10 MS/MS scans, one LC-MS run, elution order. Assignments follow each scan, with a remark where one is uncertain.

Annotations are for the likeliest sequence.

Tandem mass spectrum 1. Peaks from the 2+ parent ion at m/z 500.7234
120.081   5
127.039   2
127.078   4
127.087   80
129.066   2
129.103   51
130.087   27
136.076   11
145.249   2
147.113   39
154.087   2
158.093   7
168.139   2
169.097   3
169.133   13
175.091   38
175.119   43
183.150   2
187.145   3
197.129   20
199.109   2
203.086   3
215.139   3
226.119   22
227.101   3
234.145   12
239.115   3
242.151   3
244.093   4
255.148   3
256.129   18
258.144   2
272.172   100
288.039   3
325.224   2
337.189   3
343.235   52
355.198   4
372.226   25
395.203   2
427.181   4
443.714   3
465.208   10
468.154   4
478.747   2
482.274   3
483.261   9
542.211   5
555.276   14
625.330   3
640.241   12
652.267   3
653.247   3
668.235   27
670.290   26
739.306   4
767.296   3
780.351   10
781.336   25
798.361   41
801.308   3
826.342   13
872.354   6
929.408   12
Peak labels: 129.103 is y1-H2O; 798.361 is y7; 147.113 is y1; 175.091 is a2; 130.087 is y1-NH3; 668.235 is b6; 781.336 is y7-NH3; 555.276 is y5; 234.145 is y2; 640.241 is a6; 929.408 is y8; 780.351 is y7-H2O; 465.208 is y8^2; 739.306 is a7; 203.086 is b2; 767.296 is b7
Top hit: AMQDAEVSK, carrying a sodium ion in place of a proton (+21.982 Da) at an undetermined site [strong]

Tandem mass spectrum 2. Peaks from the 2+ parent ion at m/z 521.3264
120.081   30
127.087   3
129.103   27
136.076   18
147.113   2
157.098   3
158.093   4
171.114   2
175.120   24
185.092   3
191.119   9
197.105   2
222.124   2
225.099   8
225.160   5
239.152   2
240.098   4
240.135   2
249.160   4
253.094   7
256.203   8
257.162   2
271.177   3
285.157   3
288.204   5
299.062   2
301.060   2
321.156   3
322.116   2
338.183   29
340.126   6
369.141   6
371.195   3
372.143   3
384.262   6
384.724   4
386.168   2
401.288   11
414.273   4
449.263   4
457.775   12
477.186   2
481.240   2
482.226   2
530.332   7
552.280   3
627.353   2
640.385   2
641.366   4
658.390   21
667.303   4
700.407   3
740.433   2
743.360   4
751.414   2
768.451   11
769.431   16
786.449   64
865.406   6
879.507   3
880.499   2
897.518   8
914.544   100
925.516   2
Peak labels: nothing assigned
Top hit: unassigned

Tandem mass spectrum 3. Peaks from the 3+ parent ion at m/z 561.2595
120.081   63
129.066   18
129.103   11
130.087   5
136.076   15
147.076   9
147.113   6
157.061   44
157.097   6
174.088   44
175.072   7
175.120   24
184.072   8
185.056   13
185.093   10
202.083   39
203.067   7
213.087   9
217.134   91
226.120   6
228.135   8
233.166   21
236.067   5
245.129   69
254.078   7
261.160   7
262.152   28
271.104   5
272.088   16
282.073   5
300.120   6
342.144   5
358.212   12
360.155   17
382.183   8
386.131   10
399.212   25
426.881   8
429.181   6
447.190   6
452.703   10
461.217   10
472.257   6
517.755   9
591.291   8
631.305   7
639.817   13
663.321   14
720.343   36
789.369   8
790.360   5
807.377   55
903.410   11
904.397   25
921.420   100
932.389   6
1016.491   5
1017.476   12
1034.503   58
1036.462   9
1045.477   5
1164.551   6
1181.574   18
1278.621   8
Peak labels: 921.420 is y8; 217.134 is int. PF-CO; 245.129 is int. PF; 120.081 is immonium F; 1034.503 is y9; 807.377 is y7; 174.088 is a2; 157.061 is int. SS-H2O; 202.083 is b2; 720.343 is y6; 262.152 is y2; 399.212 is y3; 904.397 is y8-NH3; 175.120 is y1; 233.166 is int. FL-CO; 1181.574 is y10; 360.155 is int. DPF; 272.088 is b3-NH3; 136.076 is immonium Y; 663.321 is y5; 185.056 is b2-NH3; 639.817 is y11^2; 1017.476 is y9-NH3; 358.212 is int. PFL; 903.410 is y8-H2O; 461.217 is y8^2; 185.093 is int. DP-CO; 452.703 is y8-NH3^2; 386.131 is b4-H2O; 213.087 is int. DP; 517.755 is y9^2; 147.076 is int. SS-CO; 184.072 is b2-H2O; 789.369 is y7-H2O; 228.135 is int. LN; 1278.621 is y11; 382.183 is y3-NH3; 591.291 is y10^2; 261.160 is int. FL; 631.305 is y11-NH3^2; 175.072 is int. SS; 203.067 is int. SD; 1164.551 is y10-NH3; 447.190 is int. SDPF; 472.257 is int. PFLN; 300.120 is int. SDP; 1016.491 is y9-H2O; 271.104 is b3-H2O
Top hit: NSSDPFLNSGTYHSR [very strong]

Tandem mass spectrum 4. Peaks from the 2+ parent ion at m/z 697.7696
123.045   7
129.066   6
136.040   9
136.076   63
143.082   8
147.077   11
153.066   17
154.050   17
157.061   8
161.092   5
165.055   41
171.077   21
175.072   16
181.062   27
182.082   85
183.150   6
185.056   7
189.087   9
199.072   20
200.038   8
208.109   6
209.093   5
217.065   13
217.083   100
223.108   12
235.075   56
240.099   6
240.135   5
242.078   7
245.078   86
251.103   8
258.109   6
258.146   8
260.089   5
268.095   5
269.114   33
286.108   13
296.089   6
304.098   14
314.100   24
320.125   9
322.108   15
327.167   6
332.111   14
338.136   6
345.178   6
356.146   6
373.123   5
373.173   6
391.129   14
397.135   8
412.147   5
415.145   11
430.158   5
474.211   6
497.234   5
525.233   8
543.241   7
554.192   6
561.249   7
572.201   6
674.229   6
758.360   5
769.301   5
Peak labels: 217.083 is a2; 245.078 is b2; 182.082 is y1; 136.076 is immonium Y; 235.075 is int. SM(ox); 269.114 is y2; 314.100 is b3-H2O; 171.077 is int. ST-H2O; 175.072 is int. SS; 322.108 is int. SM(ox)S; 304.098 is int. SM(ox)S-H2O; 332.111 is b3; 217.065 is int. SM(ox)-H2O; 147.077 is int. SS-CO; 415.145 is b4-H2O; 189.087 is int. ST; 251.103 is y2-H2O; 157.061 is int. SS-H2O; 258.146 is int. SGL; 242.078 is int. DSG-H2O; 345.178 is int. SGLS; 338.136 is y3-H2O; 373.173 is int. DSGL; 356.146 is y3; 572.201 is y5-H2O; 674.229 is b7-H2O; 260.089 is int. DSG; 161.092 is int. ST-CO; 240.135 is int. SGL-H2O
Top hit: DESTDSGLSM(ox)SSY [moderate]

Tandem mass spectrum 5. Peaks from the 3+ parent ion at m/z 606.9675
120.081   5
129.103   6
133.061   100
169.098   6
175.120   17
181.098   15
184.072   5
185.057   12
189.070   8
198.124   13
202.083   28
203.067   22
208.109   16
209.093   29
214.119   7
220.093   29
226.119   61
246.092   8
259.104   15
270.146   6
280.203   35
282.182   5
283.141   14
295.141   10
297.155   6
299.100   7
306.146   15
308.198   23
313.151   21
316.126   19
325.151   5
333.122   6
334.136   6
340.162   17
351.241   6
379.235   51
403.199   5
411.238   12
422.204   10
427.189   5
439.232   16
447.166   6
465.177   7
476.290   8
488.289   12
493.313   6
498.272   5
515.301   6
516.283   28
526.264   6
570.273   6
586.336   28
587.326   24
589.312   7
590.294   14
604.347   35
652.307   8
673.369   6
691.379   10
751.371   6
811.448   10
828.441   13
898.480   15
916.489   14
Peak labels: 133.061 is y1; 226.119 is b2; 379.235 is int. PPLA; 604.347 is b6; 220.093 is y2; 209.093 is b2-NH3; 202.083 is y2-H2O; 516.283 is b5-NH3; 586.336 is b6-H2O; 587.326 is b6-NH3; 308.198 is int. PPL; 203.067 is y2-NH3; 313.151 is int. PQS; 316.126 is y4-H2O; 340.162 is int. PQGG; 439.232 is int. PQGGV; 208.109 is b2-H2O; 898.480 is b9-H2O; 306.146 is b3-NH3; 259.104 is y3-H2O; 916.489 is b9; 283.141 is int. PQG; 198.124 is a2; 811.448 is b8-H2O; 295.141 is int. PQS-H2O; 476.290 is int. PPPLA; 189.070 is int. MG; 246.092 is int. MGG; 465.177 is y5; 214.119 is int. GGV; 297.155 is int. APQ; 447.166 is y5-H2O; 515.301 is b5-H2O; 333.122 is int. MGGS; 334.136 is y4; 169.098 is int. AP; 570.273 is int. PQGGVM; 403.199 is b4-NH3; 282.182 is int. PLA
Top hit: QPPPLAPQSPQGGVMGGSN [strong]

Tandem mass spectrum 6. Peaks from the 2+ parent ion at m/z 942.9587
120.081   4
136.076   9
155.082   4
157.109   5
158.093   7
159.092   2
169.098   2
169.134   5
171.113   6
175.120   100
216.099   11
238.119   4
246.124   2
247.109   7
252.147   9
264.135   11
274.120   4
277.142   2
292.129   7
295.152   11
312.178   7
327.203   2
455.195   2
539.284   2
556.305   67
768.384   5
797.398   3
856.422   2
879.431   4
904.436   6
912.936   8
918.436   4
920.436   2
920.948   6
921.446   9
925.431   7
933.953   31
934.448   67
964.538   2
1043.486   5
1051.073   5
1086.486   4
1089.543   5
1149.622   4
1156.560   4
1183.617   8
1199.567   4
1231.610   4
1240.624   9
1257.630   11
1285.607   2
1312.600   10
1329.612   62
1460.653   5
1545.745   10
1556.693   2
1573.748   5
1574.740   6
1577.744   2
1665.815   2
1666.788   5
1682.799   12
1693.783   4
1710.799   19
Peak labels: nothing assigned
Top hit: no reliable match

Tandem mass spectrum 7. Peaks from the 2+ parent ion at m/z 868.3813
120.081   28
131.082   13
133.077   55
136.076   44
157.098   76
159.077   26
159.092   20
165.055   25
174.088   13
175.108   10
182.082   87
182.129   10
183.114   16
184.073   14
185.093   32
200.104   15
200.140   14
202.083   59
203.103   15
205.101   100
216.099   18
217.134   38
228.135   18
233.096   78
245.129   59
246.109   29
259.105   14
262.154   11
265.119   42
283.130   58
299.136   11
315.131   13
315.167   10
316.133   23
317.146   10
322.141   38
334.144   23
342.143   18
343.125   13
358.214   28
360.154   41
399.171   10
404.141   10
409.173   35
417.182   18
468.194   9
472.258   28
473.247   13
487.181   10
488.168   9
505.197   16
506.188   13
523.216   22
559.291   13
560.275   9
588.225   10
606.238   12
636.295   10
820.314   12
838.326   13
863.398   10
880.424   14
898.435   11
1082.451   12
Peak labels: 205.101 is a2; 182.082 is y1; 233.096 is b2; 202.083 is int. NS; 245.129 is int. PF; 283.130 is y2; 136.076 is immonium Y; 265.119 is y2-H2O; 360.154 is int. DPF; 322.141 is y3-H2O; 217.134 is int. PF-CO; 409.173 is y4-H2O; 185.093 is int. TT-H2O; 246.109 is int. SGT; 358.214 is int. PFL; 472.258 is int. PFLN; 120.081 is immonium F; 159.077 is int. GT; 316.133 is b3-H2O; 334.144 is b3; 523.216 is y5-H2O; 417.182 is b4-H2O; 228.135 is int. LN; 216.099 is int. TN; 203.103 is int. TT; 184.073 is int. NS-H2O; 200.140 is int. LN-CO; 259.105 is int. NSG; 880.424 is y8-H2O; 174.088 is int. NS-CO; 131.082 is int. GT-CO; 838.326 is b8; 559.291 is int. PFLNS; 1082.451 is b10; 820.314 is b8-H2O; 898.435 is y8; 299.136 is int. TTN-H2O; 317.146 is int. TTN; 404.141 is int. NSSD; 636.295 is y6-H2O; 175.108 is int. TT-CO; 315.167 is int. LNS
Top hit: TMTTNSSDPFLNSGTY [strong]

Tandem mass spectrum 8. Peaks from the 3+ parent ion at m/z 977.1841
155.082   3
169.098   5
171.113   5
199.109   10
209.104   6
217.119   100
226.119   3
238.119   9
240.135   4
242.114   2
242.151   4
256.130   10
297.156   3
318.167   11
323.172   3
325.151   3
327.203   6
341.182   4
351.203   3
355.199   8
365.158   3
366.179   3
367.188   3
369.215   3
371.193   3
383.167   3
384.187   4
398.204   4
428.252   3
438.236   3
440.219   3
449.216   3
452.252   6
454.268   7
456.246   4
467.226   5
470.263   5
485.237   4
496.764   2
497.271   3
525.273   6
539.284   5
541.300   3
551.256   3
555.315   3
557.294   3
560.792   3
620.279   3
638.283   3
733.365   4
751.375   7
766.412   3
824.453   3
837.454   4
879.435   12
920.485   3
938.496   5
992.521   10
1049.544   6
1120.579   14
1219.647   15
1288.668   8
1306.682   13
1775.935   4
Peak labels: 217.119 is y2; 1219.647 is b13; 1120.579 is b12; 1306.682 is b14; 879.435 is b9; 318.167 is y3; 992.521 is b10; 256.130 is int. SPA; 199.109 is y2-H2O; 238.119 is int. SPA-H2O; 355.199 is int. AVSP; 1288.668 is b14-H2O; 454.268 is int. PTGVV; 751.375 is b8; 209.104 is b2; 525.273 is b11^2; 1049.544 is b11; 938.496 is y11-H2O; 171.113 is int. LG; 539.284 is y6-H2O; 470.263 is int. PGTLT; 169.098 is int. PA; 240.135 is int. PAA; 341.182 is int. VSPG; 733.365 is b8-H2O; 1775.935 is b19; 242.151 is int. LQ; 155.082 is int. PG; 226.119 is int. GPA; 438.236 is int. PAATP; 557.294 is y6; 497.271 is int. PASLQ; 620.279 is b7-H2O; 560.792 is b12^2; 369.215 is int. PASL; 551.256 is b6; 440.219 is b9^2; 541.300 is int. PTGVVS; 365.158 is b4-H2O; 383.167 is b4; 297.156 is int. GPAA; 367.188 is b8-H2O^2; 371.193 is y4-H2O; 496.764 is b10^2; 242.114 is int. SPG
Top hit: AHSSPASLQLGAVSPGTLTPTGVVSGPAATPT [strong]

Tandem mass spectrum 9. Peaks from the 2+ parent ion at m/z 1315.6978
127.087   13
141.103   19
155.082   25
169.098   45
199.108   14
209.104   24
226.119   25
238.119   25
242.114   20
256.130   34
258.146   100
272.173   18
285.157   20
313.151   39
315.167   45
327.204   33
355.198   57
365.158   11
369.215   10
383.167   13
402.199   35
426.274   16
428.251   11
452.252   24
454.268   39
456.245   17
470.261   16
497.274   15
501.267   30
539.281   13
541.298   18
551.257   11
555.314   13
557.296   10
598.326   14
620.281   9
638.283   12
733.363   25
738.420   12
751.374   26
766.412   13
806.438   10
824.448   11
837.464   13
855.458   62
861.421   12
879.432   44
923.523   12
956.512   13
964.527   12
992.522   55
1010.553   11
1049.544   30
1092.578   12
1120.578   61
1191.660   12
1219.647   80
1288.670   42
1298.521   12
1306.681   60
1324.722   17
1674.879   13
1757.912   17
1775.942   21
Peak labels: 258.146 is y3; 1219.647 is b13; 855.458 is y10; 1120.578 is b12; 1306.681 is b14; 355.198 is int. AVSP; 992.522 is b10; 315.167 is y4; 169.098 is int. PA; 879.432 is b9; 1288.670 is b14-H2O; 313.151 is int. SGPA; 454.268 is int. PTGVV; 402.199 is y5; 256.130 is int. SPA; 501.267 is y6; 1049.544 is b11; 751.374 is b8; 238.119 is int. SPA-H2O; 155.082 is int. PG; 733.363 is b8-H2O; 226.119 is int. GPA; 209.104 is b2; 1775.942 is b19; 242.114 is int. SPG; 141.103 is int. PA-CO; 541.298 is int. PTGVVS; 1324.722 is y15; 1757.912 is b19-H2O; 470.261 is int. PGTLT; 497.274 is int. PASLQ; 199.108 is int. TP; 127.087 is int. PG-CO; 1674.879 is b18; 383.167 is b4; 956.512 is y11; 861.421 is b9-H2O; 1092.578 is a12; 638.283 is b7; 964.527 is a10; 551.257 is b6; 365.158 is b4-H2O; 369.215 is int. PASL; 620.281 is b7-H2O
Top hit: AHSSPASLQLGAVSPGTLTPTGVVSGPAA [very strong]

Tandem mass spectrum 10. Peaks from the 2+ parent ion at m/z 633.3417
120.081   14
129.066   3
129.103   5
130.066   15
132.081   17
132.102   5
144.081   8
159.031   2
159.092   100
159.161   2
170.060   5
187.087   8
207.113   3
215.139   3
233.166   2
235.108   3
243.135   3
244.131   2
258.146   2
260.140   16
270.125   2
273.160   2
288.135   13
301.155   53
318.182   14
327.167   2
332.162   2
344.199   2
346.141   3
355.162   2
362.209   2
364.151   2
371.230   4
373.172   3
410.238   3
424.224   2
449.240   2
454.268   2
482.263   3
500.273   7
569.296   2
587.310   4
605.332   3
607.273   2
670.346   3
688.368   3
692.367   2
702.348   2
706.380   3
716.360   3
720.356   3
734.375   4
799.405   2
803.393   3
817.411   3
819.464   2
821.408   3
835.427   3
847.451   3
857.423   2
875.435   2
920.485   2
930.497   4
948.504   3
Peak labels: nothing assigned
Top hit: none found

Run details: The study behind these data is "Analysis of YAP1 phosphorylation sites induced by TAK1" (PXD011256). Organism(s): Homo sapiens. Anti-Flag immunoprecipitation of YAP from transfected HEK293T cells, trypsin digestion 16 h, C18 ZipTip desalting; nano-LC (Easy nLC, 12 cm C18 1.9 µm column) on LTQ Orbitrap Elite; label-free phosphosite quantitation by extracted ion chromatograms. Proteins were proteolysed with trypsin. Mass spectrometer LTQ Orbitrap Elite, fragmentation HCD.